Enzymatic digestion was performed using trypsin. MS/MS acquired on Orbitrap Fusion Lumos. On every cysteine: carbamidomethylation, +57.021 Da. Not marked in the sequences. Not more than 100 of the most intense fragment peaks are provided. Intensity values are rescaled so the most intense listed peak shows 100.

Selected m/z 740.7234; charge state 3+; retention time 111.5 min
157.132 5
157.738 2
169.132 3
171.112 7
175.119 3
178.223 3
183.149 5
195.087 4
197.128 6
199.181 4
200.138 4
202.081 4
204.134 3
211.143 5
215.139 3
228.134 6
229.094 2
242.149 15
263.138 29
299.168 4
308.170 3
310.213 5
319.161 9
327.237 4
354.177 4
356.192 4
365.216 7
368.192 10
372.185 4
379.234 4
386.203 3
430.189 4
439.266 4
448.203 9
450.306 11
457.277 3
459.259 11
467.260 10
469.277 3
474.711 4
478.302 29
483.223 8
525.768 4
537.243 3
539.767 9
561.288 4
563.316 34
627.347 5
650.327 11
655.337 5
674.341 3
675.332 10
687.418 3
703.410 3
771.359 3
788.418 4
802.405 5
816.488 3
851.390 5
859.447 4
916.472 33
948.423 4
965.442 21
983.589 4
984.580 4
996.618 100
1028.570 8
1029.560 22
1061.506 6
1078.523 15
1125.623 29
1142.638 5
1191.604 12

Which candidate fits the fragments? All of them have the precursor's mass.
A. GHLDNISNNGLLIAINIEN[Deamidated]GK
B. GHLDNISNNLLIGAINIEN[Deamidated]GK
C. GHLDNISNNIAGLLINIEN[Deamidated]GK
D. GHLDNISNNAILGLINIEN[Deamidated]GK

Which one? B, GHLDNISNNLLIGAINIEN[Deamidated]GK. Match counts for b and y ions: 14 for A, 20 for B, 16 for C and 13 for D.

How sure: firm
Fragment ions:
204.134	y(2)
319.161	y(3)
448.203	y(4)
561.288	y(5)
675.332	y(6)
788.418	y(7)
859.447	y(8)
916.472	y(9)
1029.560	y(10)
1142.638	y(11)
195.087	b(2)
308.170	b(3)
537.243	b(5)
650.327	b(6)
851.390	b(8)
965.442	b(9)
483.223	b(9)^2
1078.523	b(10)
539.767	b(10)^2
1191.604	b(11)
430.189	y(4)-H2O
386.203	y(7)-NH3^2
1125.623	y(11)-NH3
563.316	y(11)-NH3^2
948.423	b(9)-NH3
474.711	b(9)-NH3^2
1061.506	b(10)-NH3
171.112	int. IG
200.138	int. NI-CO
202.081	int. SN
228.134	int. NI
229.094	int. NN
242.149	int. IGA
356.192	int. GAIN